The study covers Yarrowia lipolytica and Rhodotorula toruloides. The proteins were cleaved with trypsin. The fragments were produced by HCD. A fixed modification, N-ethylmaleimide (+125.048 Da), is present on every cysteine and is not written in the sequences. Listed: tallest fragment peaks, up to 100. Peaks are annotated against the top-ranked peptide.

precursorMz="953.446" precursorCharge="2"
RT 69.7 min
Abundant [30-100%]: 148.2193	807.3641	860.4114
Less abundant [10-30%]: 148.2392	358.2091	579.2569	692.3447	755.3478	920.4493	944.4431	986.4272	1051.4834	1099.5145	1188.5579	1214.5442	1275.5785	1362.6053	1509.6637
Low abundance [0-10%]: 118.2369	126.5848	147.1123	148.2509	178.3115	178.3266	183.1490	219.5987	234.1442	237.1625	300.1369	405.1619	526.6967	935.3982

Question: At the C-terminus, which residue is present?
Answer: Lysine, i.e. K.

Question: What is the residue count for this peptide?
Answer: Number of residues: 17.

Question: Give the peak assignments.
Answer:
147.1123	y1
234.1442	y2
579.2569	y5
692.3447	y6
807.3641	y7
920.4493	y8
1051.4834	y9
1188.5579	y10
1275.5785	y11
1362.6053	y12
1509.6637	y13
755.3478	y13++
860.4114	y15++
986.4272	b9
1099.5145	b10
1214.5442	b11
944.4431	p-H2O++
358.2091	internal-PLF

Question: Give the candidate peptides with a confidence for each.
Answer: GEPLFSSHMLDLSEESK
Probability: 99%